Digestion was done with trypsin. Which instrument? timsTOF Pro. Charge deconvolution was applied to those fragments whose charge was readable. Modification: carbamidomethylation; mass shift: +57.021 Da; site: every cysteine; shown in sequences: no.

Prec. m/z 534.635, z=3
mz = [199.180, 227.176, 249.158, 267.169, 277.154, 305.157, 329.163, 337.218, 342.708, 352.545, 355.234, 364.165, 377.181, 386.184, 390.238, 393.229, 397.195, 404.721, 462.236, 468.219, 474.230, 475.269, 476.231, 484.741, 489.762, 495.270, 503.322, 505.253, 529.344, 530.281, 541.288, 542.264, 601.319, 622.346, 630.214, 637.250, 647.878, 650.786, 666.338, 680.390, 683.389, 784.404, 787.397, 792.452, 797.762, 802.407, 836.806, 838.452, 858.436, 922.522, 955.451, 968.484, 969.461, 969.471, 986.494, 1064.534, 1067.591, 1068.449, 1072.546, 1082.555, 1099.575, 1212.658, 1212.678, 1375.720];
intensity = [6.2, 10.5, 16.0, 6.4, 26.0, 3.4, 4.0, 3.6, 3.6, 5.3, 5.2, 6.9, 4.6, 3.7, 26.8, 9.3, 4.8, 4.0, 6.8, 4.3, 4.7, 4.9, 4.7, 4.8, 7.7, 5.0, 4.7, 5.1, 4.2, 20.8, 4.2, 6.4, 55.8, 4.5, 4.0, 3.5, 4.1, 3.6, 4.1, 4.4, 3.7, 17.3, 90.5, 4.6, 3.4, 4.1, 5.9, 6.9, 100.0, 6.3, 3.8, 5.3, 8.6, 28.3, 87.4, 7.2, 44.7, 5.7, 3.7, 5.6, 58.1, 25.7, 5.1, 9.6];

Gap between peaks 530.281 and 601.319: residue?
The gap comes to 71.038. The residue that fits is alanine (A), residue mass 71.037.

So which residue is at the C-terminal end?
Arginine, i.e. R.

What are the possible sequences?
1. ILYLIQAWAHAFR (99%)

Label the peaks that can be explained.
858.436: y7
787.397: y6
986.494: y8
1099.575: y9
601.319: y5
969.471: y8-NH3
390.238: b3
277.154: int LY
1212.658: y10
530.281: y4
249.158: int LY-CO
227.176: b2
1375.720: y11
393.229: y3
199.180: a2
1082.555: y9-NH3
355.234: int LIQ
503.322: b4
386.184: int QAW
305.157: y2-NH3

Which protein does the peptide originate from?
Hepatocyte growth factor-regulated tyrosine kinase substrate (Hgs, Q99LI8), residues 108 to 120.

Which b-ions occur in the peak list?
b2, b3 and b4.

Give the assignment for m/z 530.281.
Peak at m/z 530.281, assigned y4: the last 4 residues (HAFR), charge 1+.

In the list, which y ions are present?
y3, y4, y5, y6, y7, y8, y9, y10 and y11.